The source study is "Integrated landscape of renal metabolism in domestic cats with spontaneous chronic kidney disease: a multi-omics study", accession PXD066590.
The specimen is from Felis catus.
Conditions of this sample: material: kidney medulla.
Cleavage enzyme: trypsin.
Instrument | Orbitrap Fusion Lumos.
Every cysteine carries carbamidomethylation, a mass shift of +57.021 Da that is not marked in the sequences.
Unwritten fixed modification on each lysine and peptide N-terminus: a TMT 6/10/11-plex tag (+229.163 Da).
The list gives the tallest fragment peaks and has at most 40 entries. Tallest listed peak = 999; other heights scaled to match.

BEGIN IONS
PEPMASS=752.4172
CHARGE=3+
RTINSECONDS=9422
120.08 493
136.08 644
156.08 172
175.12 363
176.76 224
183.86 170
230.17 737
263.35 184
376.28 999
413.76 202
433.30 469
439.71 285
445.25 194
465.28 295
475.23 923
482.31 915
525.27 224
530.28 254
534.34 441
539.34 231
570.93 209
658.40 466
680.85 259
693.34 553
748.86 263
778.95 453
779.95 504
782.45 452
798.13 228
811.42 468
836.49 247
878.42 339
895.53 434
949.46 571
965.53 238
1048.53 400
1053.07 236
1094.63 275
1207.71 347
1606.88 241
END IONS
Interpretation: ANDYANAVLQALSNVPPLR (confidence 99%)
Mods: only the fixed ones | Chemical formula: C97[13C]4H164N27[15N]O30 | Intensity explained: 42% | Backbone bonds with an ion: 10 of 18 | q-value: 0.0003 | Protein: ubiquitinyl hydrolase 1 (USP39, A0ABI7W4D2) | Organism: Felis catus | Precursor neutral mass: 2254.230 Da
Peak assignments:
m/z 136.08: imm Y
m/z 175.12: y_1
m/z 230.17: tag ion
m/z 465.28: y_4-NH3
m/z 482.31: y_4
m/z 530.28: b_3
m/z 693.34: b_4
m/z 782.45: y_7
m/z 878.42: b_6
m/z 895.53: y_8
m/z 949.46: b_7
m/z 1048.53: b_8
m/z 1094.63: y_10
m/z 1207.71: y_11